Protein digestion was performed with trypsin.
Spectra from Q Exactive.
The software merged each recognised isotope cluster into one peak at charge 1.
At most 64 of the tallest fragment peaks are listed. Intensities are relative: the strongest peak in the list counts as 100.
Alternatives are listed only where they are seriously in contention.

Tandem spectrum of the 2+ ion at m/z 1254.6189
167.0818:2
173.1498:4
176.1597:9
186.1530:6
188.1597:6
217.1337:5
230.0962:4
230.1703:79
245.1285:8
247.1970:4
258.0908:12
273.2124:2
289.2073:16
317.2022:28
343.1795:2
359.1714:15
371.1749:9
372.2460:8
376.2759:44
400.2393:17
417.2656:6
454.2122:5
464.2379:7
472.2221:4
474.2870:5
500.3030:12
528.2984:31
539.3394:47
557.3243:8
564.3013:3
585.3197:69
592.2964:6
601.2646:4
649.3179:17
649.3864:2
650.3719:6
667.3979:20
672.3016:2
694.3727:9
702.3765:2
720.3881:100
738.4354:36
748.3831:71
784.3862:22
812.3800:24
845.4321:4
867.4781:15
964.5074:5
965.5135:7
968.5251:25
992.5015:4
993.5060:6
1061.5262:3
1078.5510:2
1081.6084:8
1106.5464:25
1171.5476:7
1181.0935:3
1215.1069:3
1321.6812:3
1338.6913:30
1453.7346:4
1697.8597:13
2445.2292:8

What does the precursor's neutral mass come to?
First m/z − 1.00728, then × 2: 2507.223 Da.

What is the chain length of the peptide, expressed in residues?
17 residues long.

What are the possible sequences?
{"(tmt)-SM(ox)QGYPFNPC(cam)LTEAQYK(tmt)": "confident"}

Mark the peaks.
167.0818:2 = none
173.1498:4 = none
176.1597:9 = none
186.1530:6 = none
188.1597:6 = none
217.1337:5 = none
230.0962:4 = none
230.1703:79 = intact tag
245.1285:8 = none
247.1970:4 = none
258.0908:12 = none
273.2124:2 = none
289.2073:16 = a1
317.2022:28 = b1
343.1795:2 = none
359.1714:15 = int. PFN
371.1749:9 = int. PC(cam)L
372.2460:8 = none
376.2759:44 = y1
400.2393:17 = b2-CH4SO
417.2656:6 = none
454.2122:5 = none
464.2379:7 = b2
472.2221:4 = int. PC(cam)LT
474.2870:5 = none
500.3030:12 = none
528.2984:31 = b3-CH4SO
539.3394:47 = y2
557.3243:8 = none
564.3013:3 = a3
585.3197:69 = b4-CH4SO
592.2964:6 = b3
601.2646:4 = int. PC(cam)LTE
649.3179:17 = b4
649.3864:2 = y3-H2O
650.3719:6 = y3-NH3
667.3979:20 = y3
672.3016:2 = int. PC(cam)LTEA
694.3727:9 = none
702.3765:2 = none
720.3881:100 = none
738.4354:36 = y4
748.3831:71 = b5-CH4SO
784.3862:22 = a5
812.3800:24 = b5
845.4321:4 = b6-CH4SO
867.4781:15 = y5
964.5074:5 = none
965.5135:7 = none
968.5251:25 = y6
992.5015:4 = b7-CH4SO
993.5060:6 = none
1061.5262:3 = none
1078.5510:2 = none
1081.6084:8 = y7
1106.5464:25 = b8-CH4SO
1171.5476:7 = none
1181.0935:3 = none
1215.1069:3 = none
1321.6812:3 = none
1338.6913:30 = y9
1453.7346:4 = none
1697.8597:13 = none
2445.2292:8 = none

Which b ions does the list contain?
b1, b2, b3, b4 and b5.

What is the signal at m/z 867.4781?
m/z 867.4781 = y5; the last 5 residues (EAQYK), charge 1+.